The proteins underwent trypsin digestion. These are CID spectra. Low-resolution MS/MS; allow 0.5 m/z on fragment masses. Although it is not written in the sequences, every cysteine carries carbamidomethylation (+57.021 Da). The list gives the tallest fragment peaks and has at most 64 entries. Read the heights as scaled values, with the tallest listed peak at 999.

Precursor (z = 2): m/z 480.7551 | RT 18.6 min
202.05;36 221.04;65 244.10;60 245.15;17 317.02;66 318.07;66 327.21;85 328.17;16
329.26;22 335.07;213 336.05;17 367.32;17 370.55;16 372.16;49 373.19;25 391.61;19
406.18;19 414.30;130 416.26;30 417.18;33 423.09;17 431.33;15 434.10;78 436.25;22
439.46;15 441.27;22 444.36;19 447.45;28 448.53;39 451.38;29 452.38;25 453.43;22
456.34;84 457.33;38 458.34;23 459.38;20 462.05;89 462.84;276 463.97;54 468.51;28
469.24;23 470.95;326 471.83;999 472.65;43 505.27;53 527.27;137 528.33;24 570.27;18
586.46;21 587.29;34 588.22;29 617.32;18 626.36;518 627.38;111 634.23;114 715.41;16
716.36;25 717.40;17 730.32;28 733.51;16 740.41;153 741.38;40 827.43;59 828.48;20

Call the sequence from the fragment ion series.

The precursor at m/z 480.7551 with charge 2+ has a neutral mass of 959.496 Da.

y series, read from the C-terminus, beginning at water plus a proton (19.018):
y2 221.04: +202.02 = a gap (could be A + M, or D + S, or T + T, in either order)
y3 335.07: +114.03 = N
y4 434.10: +99.03 = V
y5 505.27: +71.17 = A
y6 634.23: +128.96 = E
Last y ion to MH+: 326.27 = maybe Y + Y

Stepping through the b ions from the N-terminus, beginning from a proton (1.007):
b 327.21: +326.20 = maybe Y + Y
b 456.34: +129.13 = E
b 527.27: +70.93 = A
b 626.36: +99.09 = V
b 740.41: +114.05 = N
b 827.43: +87.02 = S
Step from the last b ion to MH+ less water: 115.06 = D

So far the sequence reads [gap 326.20]EAVNSD, with masses in place of the unread parts.

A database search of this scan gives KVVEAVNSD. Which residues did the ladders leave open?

Gap 326.20 -> KVV (326.232)
Calculated mass 959.492 Da; observed 959.496 Da.

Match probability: 99%
Interpreted peaks: 221.04 y(2), 317.02 y(3)-H2O, 327.21 b(3), 335.07 y(3), 414.30 b(8)²⁺, 417.18 y(4)-NH3, 434.10 y(4), 456.34 b(4), 471.83 precursor-H2O²⁺, 505.27 y(5), 527.27 b(5), 528.33 b(5)+i, 626.36 b(6), 627.38 b(6)+i, 634.23 y(6), 716.36 y(7)-NH3, 740.41 b(7), 741.38 b(7)+i, 827.43 b(8), 828.48 b(8)+i